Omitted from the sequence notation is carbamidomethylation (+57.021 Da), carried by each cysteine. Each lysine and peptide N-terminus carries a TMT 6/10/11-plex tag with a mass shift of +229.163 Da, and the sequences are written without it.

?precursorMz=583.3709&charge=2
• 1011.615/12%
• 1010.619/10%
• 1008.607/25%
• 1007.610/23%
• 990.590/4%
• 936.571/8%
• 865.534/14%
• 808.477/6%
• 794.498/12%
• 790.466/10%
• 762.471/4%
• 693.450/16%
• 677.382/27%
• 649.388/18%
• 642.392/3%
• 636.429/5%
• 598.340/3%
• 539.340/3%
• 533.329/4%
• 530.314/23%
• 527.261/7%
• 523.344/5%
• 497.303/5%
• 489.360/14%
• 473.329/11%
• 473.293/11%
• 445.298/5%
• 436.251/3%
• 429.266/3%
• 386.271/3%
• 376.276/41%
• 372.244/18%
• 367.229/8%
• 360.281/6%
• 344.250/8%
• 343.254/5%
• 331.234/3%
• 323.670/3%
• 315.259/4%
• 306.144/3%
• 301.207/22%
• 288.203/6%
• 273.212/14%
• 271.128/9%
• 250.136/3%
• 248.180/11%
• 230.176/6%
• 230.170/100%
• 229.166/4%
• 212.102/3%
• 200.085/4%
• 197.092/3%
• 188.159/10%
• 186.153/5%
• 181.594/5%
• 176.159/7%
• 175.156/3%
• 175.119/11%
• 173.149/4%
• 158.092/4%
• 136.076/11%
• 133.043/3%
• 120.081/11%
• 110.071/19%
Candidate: AATGFLK
Assignment confidence: 0.99
PTMs: only the fixed ones; Intensity explained: 56%; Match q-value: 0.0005
Fragment ions:
120.081 → Imm-F
230.170 → tag ion
273.212 → a1
301.207 → b1
306.144 → internal TGF
344.250 → a2
372.244 → b2
376.276 → y1
445.298 → a3
473.293 → b3
489.360 → y2
530.314 → b4
636.429 → y3
649.388 → a5
677.382 → b5
693.450 → y4
762.471 → a6
790.466 → b6
794.498 → y5
865.534 → y6

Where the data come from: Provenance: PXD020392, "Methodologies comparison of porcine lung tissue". Sample: Sus scrofa domesticus. Sample details: material: lung tissue; tmt mix: control and hydrogen sulfide inhalation lung samples; fraction: fraction 4. Protease used: trypsin. Instrument: Orbitrap Fusion Lumos (fragmentation by HCD).